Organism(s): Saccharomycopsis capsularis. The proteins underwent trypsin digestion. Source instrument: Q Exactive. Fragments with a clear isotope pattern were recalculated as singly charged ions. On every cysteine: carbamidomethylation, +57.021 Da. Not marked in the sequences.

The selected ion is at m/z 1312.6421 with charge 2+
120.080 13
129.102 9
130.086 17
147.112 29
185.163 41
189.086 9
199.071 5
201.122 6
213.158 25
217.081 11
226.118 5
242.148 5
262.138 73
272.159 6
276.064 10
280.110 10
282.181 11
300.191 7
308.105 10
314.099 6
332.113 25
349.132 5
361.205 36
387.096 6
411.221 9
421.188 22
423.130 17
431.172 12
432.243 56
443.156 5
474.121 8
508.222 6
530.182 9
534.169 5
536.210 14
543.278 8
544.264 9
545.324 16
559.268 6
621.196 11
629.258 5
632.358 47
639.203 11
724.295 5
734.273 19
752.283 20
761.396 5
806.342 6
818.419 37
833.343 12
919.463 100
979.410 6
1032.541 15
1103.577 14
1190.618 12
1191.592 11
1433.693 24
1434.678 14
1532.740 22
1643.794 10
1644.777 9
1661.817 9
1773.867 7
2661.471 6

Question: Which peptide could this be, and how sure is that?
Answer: LVSEDCFLQVDQSAITGESLAVDK (prob. 99%)

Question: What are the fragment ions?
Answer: imm F = 120.080, y1-H2O = 129.102, y1-NH3 = 130.086, y1 = 147.112, a2 = 185.163, internal SE-CO = 189.086, internal SE-H2O = 199.071, internal SL = 201.122, b2 = 213.158, internal SE = 217.081, internal LQ = 242.148, y2 = 262.138, internal SAI = 272.159, internal DC = 276.064, internal CF-CO = 280.110, b3-H2O = 282.181, b3 = 300.191, internal CF = 308.105, y3 = 361.205, b4-H2O = 411.221, internal CFL = 421.188, internal DCF = 423.130, internal VSED = 431.172, y4 = 432.243, internal DCFL = 536.210, b5 = 544.264, y5 = 545.324, y6 = 632.358, y7 = 761.396, y8 = 818.419, b7-H2O = 833.343, y9 = 919.463, y10 = 1032.541, y11 = 1103.577, y12 = 1190.618, y14 = 1433.693, b12 = 1434.678, y15 = 1532.740, y16-NH3 = 1643.794